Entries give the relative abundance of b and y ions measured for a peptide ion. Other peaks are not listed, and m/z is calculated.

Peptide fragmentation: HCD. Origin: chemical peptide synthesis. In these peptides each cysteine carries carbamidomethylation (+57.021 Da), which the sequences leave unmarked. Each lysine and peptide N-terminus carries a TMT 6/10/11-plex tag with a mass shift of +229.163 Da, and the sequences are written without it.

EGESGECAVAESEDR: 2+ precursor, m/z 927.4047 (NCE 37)
175.119,1000 <y1>
290.146,440 <y2>
359.213,410 <b1>
416.234,140 <b2>
419.188,60 <y3>
506.221,520 <y4>
545.277,430 <b3>
632.309,170 <b4>
635.263,90 <y5>
689.330,130 <b5>
706.300,220 <y6>
805.369,110 <y7>
818.373,340 <b6>
876.406,120 <y8>
978.404,290 <b7>
1036.436,220 <y9>
1049.441,500 <b8>
1148.509,350 <b9>
1165.479,40 <y10>
1219.546,170 <b10>
1222.500,130 <y11>
1309.532,260 <y12>
1348.589,150 <b11>
1435.621,30 <b12>
1438.575,50 <y13>
1495.597,290 <y14>
1564.663,40 <b13>
1679.690,170 <b14>

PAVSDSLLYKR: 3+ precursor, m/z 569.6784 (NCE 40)
175.119,550 <y1>
266.692,20 <y2++>
327.223,20 <b1>
348.224,40 <y3++>
398.260,330 <b2>
404.766,40 <y4++>
461.308,30 <y5++>
497.328,270 <b3>
504.824,1000 <y6++>
532.377,40 <y2>
562.337,50 <y7++>
584.361,90 <b4>
605.853,90 <y8++>
655.388,170 <y9++>
690.906,100 <y10++>
695.440,100 <y3>
699.387,660 <b5>
766.958,180 <b10++>
786.419,430 <b6>
808.524,80 <y4>
899.504,220 <b7>
921.608,40 <y5>
1008.640,160 <y6>
1012.588,100 <b8>
1123.667,70 <y7>
1175.651,40 <b9>
1210.699,250 <y8>
1309.768,90 <y9>
1380.805,110 <y10>

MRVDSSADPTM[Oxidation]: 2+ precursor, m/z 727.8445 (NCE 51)
166.053,1000 <y1>
267.101,705 <y2>
361.211,656 <b1>
364.154,82 <y3>
409.723,98 <b5++>
453.239,230 <b6++>
488.758,115 <b7++>
517.312,410 <b2>
546.271,246 <b8++>
731.407,705 <b4>
818.439,115 <b5>
905.471,246 <b6>
976.508,98 <b7>
1091.535,197 <b8>

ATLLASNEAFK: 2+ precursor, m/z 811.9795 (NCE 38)
301.207,640 <b1>
376.276,740 <y1>
402.255,870 <b2>
515.339,1000 <b3>
523.344,460 <y2>
594.381,470 <y3>
628.423,790 <b4>
699.460,480 <b5>
723.424,160 <y4>
786.492,160 <b6>
837.467,170 <y5>
900.535,110 <b7>
924.499,320 <y6>
995.536,350 <y7>
1029.578,210 <b8>
1100.615,150 <b9>
1108.620,210 <y8>
1221.704,80 <y9>
1247.683,60 <b10>
1322.752,100 <y10>

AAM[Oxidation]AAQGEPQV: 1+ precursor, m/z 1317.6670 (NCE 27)
301.207,20 <b1>
343.198,90 <y3>
372.244,40 <b2>
519.280,50 <b3>
590.317,80 <b4>
657.320,20 <y6>
661.354,160 <b5>
728.357,20 <y7>
789.413,230 <b6>
846.434,70 <b7>
975.477,1000 <b8>
1072.529,20 <b9>
1200.588,70 <b10>

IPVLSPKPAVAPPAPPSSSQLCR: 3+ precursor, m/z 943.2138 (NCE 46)
175.119,260 <y1>
335.150,60 <y2>
343.254,1000 <b1>
440.307,110 <b2>
448.234,60 <y3>
467.724,30 <y8++>
516.251,100 <y9++>
539.375,220 <b3>
576.292,50 <y4>
597.405,100 <b7++>
600.296,40 <y11++>
652.460,120 <b4>
663.324,80 <y5>
681.450,60 <b9++>
730.984,30 <b10++>
739.492,90 <b5>
750.356,90 <y6>
766.502,20 <b11++>
837.388,110 <y7>
934.441,220 <y8>
1031.494,260 <y9>
1102.531,60 <y10>
1199.584,150 <y11>
1296.636,190 <y12>
1367.674,70 <y13>
1634.832,50 <y16>

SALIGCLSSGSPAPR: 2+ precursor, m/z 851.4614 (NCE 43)
175.119,180 <y1>
272.172,260 <y2>
317.202,620 <b1>
343.209,30 <y3>
388.239,1000 <b2>
440.262,290 <y4>
501.323,910 <b3>
527.294,60 <y5>
584.315,70 <y6>
614.407,290 <b4>
758.379,80 <y8>
831.460,280 <b6>
871.463,110 <y9>
944.544,70 <b7>
1031.494,60 <y10>
1088.515,280 <y11>
1201.599,140 <y12>
1314.683,90 <y13>
1385.721,70 <y14>
1527.804,30 <b14>

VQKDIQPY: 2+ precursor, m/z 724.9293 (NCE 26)
182.081,20 <y1>
279.134,150 <y2>
329.239,30 <b1>
457.297,10 <b2>
465.295,260 <b4++>
521.837,120 <b5++>
585.866,1000 <b6++>
634.392,60 <b7++>
929.582,50 <b4>
992.561,10 <y6>
1042.666,50 <b5>
1120.620,30 <y7>
1170.725,140 <b6>

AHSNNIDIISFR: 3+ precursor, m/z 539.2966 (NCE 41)
175.119,540 <y1>
219.637,710 <b2++>
263.153,350 <b3++>
301.207,660 <b1>
320.174,930 <b4++>
322.187,120 <y2>
377.196,670 <b5++>
409.219,450 <y3>
433.738,60 <b6++>
438.266,940 <b2>
491.251,130 <b7++>
522.303,590 <y4>
525.298,270 <b3>
635.388,810 <y5>
639.341,240 <b4>
750.414,1000 <y6>
753.384,240 <b5>
863.499,110 <y7>
866.468,10 <b6>
977.541,60 <y8>
981.495,50 <b7>
1091.584,10 <y9>

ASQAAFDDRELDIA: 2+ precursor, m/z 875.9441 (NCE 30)
301.207,110 <b1>
388.239,50 <b2>
516.298,70 <b3>
587.335,70 <b4>
596.301,40 <b9++>
658.372,90 <b5>
660.823,50 <b10++>
716.394,120 <y6>
717.365,70 <b11++>
774.878,1000 <b12++>
805.441,50 <b6>
831.421,450 <y7>
920.468,270 <b7>
946.448,20 <y8>
1035.495,80 <b8>
1093.516,20 <y9>
1164.553,30 <y10>
1235.590,30 <y11>
1363.649,10 <y12>
1450.681,50 <y13>

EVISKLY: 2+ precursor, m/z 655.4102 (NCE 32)
359.213,580 <b1>
458.281,400 <b2>
508.331,640 <b5++>
564.873,1000 <b6++>
571.365,320 <b3>
652.423,100 <y3>
658.397,90 <b4>
739.455,370 <y4>
852.539,340 <y5>
951.608,320 <y6>

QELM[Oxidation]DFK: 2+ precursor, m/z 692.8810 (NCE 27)
358.229,375 <b1>
376.276,125 <y1>
487.271,375 <b2>
523.344,1000 <y2>
600.355,250 <b3>
638.371,125 <y3>
862.418,375 <b5>

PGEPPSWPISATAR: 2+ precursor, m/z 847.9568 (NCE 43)
175.119,640 <y1>
246.156,110 <y2>
327.223,30 <b1>
347.204,70 <y3>
384.244,520 <b2>
418.241,90 <y4>
505.273,110 <y5>
513.287,1000 <b3>
610.340,170 <b4>
715.410,330 <y7>
794.425,200 <b6>
901.489,70 <y8>
980.504,160 <b7>
988.521,50 <y9>
1085.574,90 <y10>
1182.627,410 <y11>
1520.795,30 <b13>